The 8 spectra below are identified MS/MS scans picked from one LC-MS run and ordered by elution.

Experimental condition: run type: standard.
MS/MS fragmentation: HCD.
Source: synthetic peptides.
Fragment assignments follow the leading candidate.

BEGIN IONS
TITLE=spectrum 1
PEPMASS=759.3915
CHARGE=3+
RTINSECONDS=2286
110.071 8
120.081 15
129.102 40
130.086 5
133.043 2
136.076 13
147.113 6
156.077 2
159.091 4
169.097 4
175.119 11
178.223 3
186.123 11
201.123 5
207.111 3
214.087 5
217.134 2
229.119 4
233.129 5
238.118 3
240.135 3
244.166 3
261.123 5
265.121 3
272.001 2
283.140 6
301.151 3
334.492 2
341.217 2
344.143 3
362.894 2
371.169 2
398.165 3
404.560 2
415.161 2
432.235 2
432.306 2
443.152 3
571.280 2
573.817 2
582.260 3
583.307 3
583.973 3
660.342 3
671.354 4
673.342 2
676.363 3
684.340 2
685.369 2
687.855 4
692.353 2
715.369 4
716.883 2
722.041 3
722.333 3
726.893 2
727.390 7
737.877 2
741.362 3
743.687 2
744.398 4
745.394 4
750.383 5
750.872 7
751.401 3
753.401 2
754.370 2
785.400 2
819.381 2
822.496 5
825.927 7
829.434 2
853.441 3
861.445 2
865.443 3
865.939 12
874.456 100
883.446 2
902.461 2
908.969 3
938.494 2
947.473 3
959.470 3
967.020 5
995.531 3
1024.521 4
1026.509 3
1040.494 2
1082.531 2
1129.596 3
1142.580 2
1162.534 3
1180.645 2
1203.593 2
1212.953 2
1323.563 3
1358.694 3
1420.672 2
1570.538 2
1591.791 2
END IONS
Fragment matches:
y1: 175.119
y9^2: 573.817
y11^2: 687.855
y12^2: 744.398
y13^2: 825.927
y14^2: 874.456
y15^2: 938.494
y16^2: 967.020
y17^2: 1024.521
b2: 229.119
b3: 344.143
b8: 902.461
y7-17: 822.496
y9-17: 1129.596
y14-17^2: 865.939
a2: 201.123
p-18^3: 753.401
int(PA): 169.097
int(GK): 186.123
int(PY-28): 233.129
int(PY): 261.123
int(DGK): 301.151
int(NLL): 341.217
immonium F: 120.081
immonium C(cam): 133.043
immonium Y: 136.076
Call: LDDGKPYLNNC[+57.0215]FPARNLLR 0.99

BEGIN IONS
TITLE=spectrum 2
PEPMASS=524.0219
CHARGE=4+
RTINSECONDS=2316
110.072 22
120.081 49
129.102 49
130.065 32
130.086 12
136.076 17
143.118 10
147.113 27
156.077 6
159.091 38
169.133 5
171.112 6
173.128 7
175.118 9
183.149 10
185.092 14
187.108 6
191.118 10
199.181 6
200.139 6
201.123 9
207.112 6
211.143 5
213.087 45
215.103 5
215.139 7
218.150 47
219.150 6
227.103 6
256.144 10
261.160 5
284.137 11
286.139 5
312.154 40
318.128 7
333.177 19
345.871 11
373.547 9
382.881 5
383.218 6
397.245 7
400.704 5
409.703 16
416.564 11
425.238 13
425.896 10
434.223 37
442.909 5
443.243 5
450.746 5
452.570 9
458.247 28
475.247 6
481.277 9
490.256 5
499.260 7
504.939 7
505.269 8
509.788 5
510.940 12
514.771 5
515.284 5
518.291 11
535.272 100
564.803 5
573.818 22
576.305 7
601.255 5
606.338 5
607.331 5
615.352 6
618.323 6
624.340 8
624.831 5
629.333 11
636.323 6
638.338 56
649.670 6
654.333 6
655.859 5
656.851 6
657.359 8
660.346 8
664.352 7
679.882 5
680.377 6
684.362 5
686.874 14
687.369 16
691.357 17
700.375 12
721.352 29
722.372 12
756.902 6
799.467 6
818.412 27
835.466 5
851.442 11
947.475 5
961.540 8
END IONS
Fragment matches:
y1: 147.113
y2: 218.150
y3: 333.177
y4: 434.223
y5: 535.272
y6: 721.352
y7: 818.412
y7^2: 409.703
b2: 213.087
b3: 312.154
b4: 425.238
b9: 961.540
b9^2: 481.277
b10^2: 509.788
b11^2: 573.818
b11^3: 382.881
b12^2: 638.338
b12^3: 425.896
b13^3: 458.247
y1-18: 129.102
y1-17: 130.086
y2-18: 200.139
y2-17: 201.123
y7-18^2: 400.704
b12-18^2: 629.333
a2: 185.092
a4: 397.245
int(DV-28): 187.108
int(DV): 215.103
int(EP): 227.103
int(PW-28): 256.144
int(PW): 284.137
int(TTD): 318.128
immonium H: 110.072
immonium W: 159.091
b11^3+i: 383.218
Call: PDVLSKLAHGQEPWTTDAK 0.99

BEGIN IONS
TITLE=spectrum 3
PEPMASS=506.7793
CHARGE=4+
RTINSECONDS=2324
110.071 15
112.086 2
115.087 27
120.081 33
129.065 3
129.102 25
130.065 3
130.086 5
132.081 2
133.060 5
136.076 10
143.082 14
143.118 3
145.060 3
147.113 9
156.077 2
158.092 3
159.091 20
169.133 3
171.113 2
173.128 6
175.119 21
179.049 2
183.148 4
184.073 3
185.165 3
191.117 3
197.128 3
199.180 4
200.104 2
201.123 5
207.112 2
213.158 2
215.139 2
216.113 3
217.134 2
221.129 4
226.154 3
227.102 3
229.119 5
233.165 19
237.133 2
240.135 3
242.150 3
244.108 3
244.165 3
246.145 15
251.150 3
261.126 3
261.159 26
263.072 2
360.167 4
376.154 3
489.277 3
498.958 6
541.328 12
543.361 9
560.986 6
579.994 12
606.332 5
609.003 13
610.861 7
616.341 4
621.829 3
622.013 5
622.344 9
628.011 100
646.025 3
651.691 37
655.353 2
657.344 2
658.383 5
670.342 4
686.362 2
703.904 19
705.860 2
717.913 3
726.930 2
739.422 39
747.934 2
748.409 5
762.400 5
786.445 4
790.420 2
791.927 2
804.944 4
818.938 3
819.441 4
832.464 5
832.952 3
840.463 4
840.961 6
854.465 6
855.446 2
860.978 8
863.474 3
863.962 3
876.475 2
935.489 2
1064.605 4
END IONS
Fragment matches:
y1: 175.119
y5: 543.361
y6: 658.383
y10^2: 541.328
y13^2: 747.934
y13^3: 498.958
y14^3: 560.986
y15^3: 579.994
y16^3: 609.003
y17^3: 628.011
y18^3: 651.691
b2: 143.082
b3: 200.104
y1-17: 158.092
y11-17^2: 610.861
y12-17^2: 703.904
y13-17^2: 739.422
y14-17^2: 832.464
y15-17^2: 860.978
a2: 115.087
int(AG): 129.065
int(VA-28): 143.118
int(GS): 145.060
int(PV-28): 169.133
int(VA): 171.113
int(PV): 197.128
int(GW-28): 216.113
int(GW): 244.108
immonium R-17: 112.086
immonium W: 159.091
Call: AAGSGWAWRPVARDALLAR 0.99

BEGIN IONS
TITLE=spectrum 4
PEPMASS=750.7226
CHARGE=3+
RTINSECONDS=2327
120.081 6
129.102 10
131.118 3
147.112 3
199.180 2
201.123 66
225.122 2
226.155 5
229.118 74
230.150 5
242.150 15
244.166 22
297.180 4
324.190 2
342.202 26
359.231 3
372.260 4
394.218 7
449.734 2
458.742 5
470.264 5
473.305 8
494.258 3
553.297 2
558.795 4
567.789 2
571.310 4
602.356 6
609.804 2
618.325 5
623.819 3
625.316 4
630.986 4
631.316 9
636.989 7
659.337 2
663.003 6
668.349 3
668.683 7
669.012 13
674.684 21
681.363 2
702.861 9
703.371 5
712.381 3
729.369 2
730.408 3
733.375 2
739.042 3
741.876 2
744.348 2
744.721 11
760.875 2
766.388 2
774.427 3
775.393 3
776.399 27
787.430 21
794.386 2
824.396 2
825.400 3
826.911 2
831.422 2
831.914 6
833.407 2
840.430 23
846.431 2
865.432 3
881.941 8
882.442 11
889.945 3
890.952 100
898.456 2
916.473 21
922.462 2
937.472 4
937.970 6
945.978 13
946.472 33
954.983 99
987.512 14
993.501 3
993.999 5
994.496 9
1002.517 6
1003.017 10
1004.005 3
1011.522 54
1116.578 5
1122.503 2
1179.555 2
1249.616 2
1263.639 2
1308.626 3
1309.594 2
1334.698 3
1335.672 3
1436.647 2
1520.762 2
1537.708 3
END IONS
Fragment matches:
y1: 147.112
y2: 244.166
y3: 372.260
y4: 473.305
y5: 602.356
y6: 730.408
y7: 787.430
y7^2: 394.218
y8: 916.473
y8^2: 458.742
y9: 987.512
y9^2: 494.258
y10^2: 567.789
y12^2: 702.861
y13^2: 776.399
y14^2: 840.430
y15^2: 890.952
y16^2: 954.983
y16^3: 636.989
y17^2: 1011.522
y17^3: 674.684
y18^3: 712.381
b2: 229.118
b3: 342.202
b4: 470.264
b5: 571.310
b7: 846.431
b9: 1116.578
b9^2: 558.795
b10: 1263.639
b11: 1334.698
b13: 1520.762
b13^2: 760.875
b17^2: 1004.005
y1-18: 129.102
y2-18: 226.155
y8-18: 898.456
y8-18^2: 449.734
y14-18^2: 831.422
y14-17^2: 831.914
y15-18^2: 881.941
y15-17^2: 882.442
y16-18^2: 945.978
y16-17^2: 946.472
y17-17^2: 1003.017
b3-18: 324.190
b5-18: 553.297
b6-18: 681.363
b10-17^2: 623.819
b11-17^2: 659.337
a2: 201.123
p-18^3: 744.721
int(TK): 230.150
int(LQ): 242.150
immonium F: 120.081
Call: DLLQTQFRNFAEGQETKPK 0.99

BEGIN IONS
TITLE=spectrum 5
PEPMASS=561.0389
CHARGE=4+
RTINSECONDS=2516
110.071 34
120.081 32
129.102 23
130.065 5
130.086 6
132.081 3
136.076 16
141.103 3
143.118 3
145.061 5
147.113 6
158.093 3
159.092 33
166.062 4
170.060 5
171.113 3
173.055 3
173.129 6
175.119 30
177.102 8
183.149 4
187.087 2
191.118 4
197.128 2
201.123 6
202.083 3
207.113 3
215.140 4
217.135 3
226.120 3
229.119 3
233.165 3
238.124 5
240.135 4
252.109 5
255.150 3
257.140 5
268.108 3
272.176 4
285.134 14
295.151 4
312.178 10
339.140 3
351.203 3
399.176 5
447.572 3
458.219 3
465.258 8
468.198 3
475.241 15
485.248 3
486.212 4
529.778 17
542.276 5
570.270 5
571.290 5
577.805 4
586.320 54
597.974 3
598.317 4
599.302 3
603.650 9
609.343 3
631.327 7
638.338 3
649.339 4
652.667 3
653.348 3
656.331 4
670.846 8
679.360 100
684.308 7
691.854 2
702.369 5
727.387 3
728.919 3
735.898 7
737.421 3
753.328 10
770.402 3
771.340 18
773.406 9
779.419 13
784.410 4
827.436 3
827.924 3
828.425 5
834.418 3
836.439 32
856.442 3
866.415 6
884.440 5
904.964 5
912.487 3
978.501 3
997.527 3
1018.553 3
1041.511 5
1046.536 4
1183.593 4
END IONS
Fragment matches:
y1: 175.119
y2: 312.178
y3: 475.241
y3^2: 238.124
y5: 631.327
y6: 702.369
y7: 773.406
y8^2: 465.258
y9^2: 529.778
y10^2: 586.320
y11^2: 679.360
y12^2: 735.898
y13^2: 779.419
y14^2: 836.439
y15^2: 904.964
y15^3: 603.650
y16^2: 978.501
y16^3: 652.667
b2: 173.055
b5: 570.270
b6: 684.308
b7: 771.340
b10: 1183.593
b15^2: 834.418
y1-17: 158.093
y2-17: 295.151
y3-17: 458.219
y8-17: 912.487
y9-17: 1041.511
y10-17^2: 577.805
y11-17^2: 670.846
y12-17^2: 727.387
y14-18^2: 827.436
y14-17^2: 827.924
b7-18: 753.328
b8-18: 866.415
a2: 145.061
a5: 542.276
int(GI-28): 143.118
int(GI): 171.113
int(SI-28): 173.129
int(SI): 201.123
int(NS): 202.083
int(HN): 252.109
int(FH-28): 257.140
int(FH): 285.134
int(HNS): 339.140
int(FHN): 399.176
int(FHNS): 486.212
immonium H: 110.071
immonium F: 120.081
immonium Y: 136.076
immonium W: 159.092
y14-17^2+i: 828.425
Call: DGIFHNSIWLERAAGVYHR 0.99

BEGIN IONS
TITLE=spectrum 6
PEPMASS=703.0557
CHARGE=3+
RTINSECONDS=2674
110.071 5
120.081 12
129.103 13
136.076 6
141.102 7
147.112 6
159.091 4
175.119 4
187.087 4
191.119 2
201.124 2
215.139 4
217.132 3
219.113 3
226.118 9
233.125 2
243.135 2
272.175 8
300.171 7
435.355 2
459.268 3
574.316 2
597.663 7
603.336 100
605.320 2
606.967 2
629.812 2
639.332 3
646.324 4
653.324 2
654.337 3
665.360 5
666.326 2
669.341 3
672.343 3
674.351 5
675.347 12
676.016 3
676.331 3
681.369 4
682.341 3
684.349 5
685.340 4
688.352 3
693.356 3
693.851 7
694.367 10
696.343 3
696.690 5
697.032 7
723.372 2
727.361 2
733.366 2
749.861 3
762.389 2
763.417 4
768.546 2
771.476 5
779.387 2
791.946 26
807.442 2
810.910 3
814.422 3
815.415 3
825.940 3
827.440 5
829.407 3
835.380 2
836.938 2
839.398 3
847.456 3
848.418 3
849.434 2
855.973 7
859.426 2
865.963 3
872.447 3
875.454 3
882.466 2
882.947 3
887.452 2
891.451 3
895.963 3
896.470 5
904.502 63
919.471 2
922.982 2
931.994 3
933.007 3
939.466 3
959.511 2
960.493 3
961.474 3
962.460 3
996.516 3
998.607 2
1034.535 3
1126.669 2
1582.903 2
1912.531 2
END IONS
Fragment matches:
y1: 175.119
y4: 459.268
y7: 771.476
y9: 998.607
y10: 1126.669
y15: 1582.903
y15^2: 791.946
y16^2: 855.973
y17^2: 904.502
y17^3: 603.336
y18^3: 665.360
b2: 300.171
b6: 639.332
b7: 696.343
y16-17^2: 847.456
a2: 272.175
immonium W: 159.091
Call: LWPQGGGWVQQVALKQVGR 0.99

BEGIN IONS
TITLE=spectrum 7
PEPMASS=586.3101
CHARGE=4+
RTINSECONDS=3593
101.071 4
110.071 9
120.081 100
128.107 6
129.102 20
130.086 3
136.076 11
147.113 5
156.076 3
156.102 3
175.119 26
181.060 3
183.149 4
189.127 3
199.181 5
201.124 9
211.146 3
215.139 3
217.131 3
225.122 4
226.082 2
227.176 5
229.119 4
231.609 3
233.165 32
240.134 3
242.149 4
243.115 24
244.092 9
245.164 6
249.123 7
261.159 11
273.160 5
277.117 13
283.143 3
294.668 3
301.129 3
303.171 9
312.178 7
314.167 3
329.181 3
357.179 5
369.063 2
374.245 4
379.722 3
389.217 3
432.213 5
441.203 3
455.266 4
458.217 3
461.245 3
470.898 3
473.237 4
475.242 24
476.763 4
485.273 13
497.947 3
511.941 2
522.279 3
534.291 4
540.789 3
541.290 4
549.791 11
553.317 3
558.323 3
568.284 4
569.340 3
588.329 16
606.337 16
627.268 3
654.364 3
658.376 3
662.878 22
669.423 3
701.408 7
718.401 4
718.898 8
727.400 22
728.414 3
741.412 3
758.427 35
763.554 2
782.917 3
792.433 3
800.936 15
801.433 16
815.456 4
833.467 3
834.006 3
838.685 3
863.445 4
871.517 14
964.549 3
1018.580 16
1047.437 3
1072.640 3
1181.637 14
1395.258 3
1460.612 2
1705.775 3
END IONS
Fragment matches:
y1: 175.119
y2: 312.178
y3: 475.242
y4: 588.329
y4^2: 294.668
y5: 701.408
y6: 758.427
y6^2: 379.722
y7: 871.517
y8: 1018.580
y9: 1181.637
y14^2: 863.445
b2: 261.159
b3: 389.217
y3-17: 458.217
y6-17: 741.412
a2: 233.165
int(LI-28): 199.181
int(DI-28): 201.124
int(IT): 215.139
int(LI): 227.176
int(DI): 229.119
int(LQ): 242.149
int(QD): 244.092
int(YH): 301.129
int(AEK): 329.181
int(LQD): 357.179
immonium Q: 101.071
immonium H: 110.071
immonium F: 120.081
immonium Y: 136.076
Call: FLQDITDAEKYFIGLIYHR 0.99

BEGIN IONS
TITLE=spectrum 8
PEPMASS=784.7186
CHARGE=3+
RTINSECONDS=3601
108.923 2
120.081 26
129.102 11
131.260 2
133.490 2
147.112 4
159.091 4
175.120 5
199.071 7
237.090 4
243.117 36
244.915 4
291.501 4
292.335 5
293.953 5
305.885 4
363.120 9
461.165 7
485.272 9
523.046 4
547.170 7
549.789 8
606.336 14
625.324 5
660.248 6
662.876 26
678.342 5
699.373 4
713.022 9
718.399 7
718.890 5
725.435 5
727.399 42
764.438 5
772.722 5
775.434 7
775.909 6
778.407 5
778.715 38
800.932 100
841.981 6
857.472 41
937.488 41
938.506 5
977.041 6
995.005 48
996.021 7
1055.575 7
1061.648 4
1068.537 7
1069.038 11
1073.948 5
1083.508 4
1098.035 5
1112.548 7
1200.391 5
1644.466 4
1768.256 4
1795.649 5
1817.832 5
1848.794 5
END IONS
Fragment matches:
y1: 175.120
y8^2: 485.272
y9^2: 549.789
y10^2: 606.336
y11^2: 662.876
y12^2: 727.399
y13^2: 800.932
y14^2: 857.472
y15^2: 937.488
y16^2: 995.005
y17^2: 1068.537
y12-18^2: 718.399
y12-17^2: 718.890
b2-18: 199.071
b4-18: 461.165
p-18^3: 778.715
immonium F: 120.081
y17^2+i: 1069.038
Call: ESFDC[+57.0215]LFELLEHYVAAPRR 0.99